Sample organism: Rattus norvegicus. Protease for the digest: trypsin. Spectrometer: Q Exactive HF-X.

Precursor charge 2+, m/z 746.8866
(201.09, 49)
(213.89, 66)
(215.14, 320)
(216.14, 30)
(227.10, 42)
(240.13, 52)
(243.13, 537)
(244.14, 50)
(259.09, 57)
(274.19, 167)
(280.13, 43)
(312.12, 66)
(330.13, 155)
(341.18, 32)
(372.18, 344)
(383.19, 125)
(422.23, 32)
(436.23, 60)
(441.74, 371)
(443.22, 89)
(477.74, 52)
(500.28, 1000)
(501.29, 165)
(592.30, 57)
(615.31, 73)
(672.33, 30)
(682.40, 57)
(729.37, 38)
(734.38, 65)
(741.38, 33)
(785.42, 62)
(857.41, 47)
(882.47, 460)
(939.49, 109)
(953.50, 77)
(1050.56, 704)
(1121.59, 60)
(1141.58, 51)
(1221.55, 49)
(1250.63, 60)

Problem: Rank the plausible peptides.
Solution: IEEAPAPGIDPEVR
Match probability: 99%
Other contenders: none close

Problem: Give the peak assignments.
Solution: 274.19 -> y2 +VR; 500.28 -> y4 +PE; 615.31 -> y5 +D; 785.42 -> y7 +GI; 882.47 -> y8 +P; 441.74 -> y8^2; 953.50 -> y9 +A; 1050.56 -> y10 +P; 1121.59 -> y11 +A; 1250.63 -> y12 +E; 243.13 -> b2 +IE; 372.18 -> b3 +E; 443.22 -> b4 +A; 215.14 -> a2; 312.12 -> int EEA-18; 330.13 -> int EEA

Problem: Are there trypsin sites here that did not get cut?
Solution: None.